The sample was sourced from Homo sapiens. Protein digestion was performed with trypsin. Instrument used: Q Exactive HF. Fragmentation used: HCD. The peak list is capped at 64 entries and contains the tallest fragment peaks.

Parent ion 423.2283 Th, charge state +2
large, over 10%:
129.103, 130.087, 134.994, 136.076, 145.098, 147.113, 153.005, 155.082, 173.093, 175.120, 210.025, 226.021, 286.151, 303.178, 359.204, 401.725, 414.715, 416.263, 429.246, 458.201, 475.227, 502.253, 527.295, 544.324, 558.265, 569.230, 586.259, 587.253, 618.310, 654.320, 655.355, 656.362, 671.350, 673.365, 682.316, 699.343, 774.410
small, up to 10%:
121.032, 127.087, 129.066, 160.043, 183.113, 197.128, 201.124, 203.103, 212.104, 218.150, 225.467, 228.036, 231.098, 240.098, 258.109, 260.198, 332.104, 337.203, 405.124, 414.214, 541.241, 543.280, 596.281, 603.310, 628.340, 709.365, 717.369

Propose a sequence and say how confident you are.
ATEQLQR (high)

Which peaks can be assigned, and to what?
175.120	y1
303.178	y2
416.263	y3
544.324	y4
673.365	y5
774.410	y6
173.093	b2
543.280	b5
286.151	y2-NH3
527.295	y4-NH3
655.355	y5-H2O
155.082	b2-H2O
145.098	a2
414.715	precursor-NH3²⁺

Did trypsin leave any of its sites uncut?
There are none.

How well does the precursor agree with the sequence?
The calculated m/z comes out at 423.2274, for an error of +2.1 ppm.